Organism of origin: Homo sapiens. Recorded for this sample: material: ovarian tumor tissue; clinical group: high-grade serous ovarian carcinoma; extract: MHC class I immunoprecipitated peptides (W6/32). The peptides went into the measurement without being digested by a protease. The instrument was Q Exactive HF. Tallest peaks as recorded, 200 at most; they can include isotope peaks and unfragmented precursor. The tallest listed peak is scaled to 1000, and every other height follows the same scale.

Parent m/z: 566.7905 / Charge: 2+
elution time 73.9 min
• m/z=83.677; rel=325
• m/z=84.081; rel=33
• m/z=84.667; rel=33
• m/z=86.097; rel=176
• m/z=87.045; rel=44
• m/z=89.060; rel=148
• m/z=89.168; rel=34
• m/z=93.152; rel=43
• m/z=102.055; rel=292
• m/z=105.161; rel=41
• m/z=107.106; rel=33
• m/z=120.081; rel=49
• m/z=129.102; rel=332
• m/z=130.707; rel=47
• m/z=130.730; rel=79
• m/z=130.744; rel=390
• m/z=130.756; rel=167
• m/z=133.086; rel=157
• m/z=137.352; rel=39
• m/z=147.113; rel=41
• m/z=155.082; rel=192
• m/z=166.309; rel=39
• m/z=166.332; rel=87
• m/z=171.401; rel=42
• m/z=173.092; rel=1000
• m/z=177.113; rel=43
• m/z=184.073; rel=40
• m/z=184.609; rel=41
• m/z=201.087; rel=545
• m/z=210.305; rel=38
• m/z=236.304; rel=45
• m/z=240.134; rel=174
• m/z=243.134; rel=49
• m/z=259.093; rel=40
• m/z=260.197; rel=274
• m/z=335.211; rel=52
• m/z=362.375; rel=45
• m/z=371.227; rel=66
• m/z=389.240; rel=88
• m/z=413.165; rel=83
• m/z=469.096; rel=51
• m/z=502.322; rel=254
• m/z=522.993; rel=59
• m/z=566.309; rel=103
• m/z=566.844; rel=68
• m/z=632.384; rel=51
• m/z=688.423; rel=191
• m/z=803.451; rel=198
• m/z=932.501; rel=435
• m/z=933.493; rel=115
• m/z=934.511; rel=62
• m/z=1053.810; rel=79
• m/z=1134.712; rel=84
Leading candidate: AEEDSVLEKL
Probability: 0.99
Modified residues: none
Elemental formula: C48H81N11O20
Calculated mass: 1131.5659 Da
Precursor error: +0.5 ppm
Intensity explained: 50%
Bonds covered: 6 of 9
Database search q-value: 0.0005
Source protein: Microtubule-associated protein 4 (MAP4, P27816)
Position in protein: 639-648
Residues the ladder does not order: A1-E2, S5-V6, K9-L10
Identified fragments:
  260.197 y2 +KL
  389.240 y3 +E
  502.322 y4 +L
  688.423 y6 +SV
  803.451 y7 +D
  932.501 y8 +E
  201.087 b2 +AE
  371.227 y3-H2O
  173.092 a2
  243.134 internal-LE
  259.093 internal-EE
  84.081 immonium K-NH3
  86.097 immonium L/I
  102.055 immonium E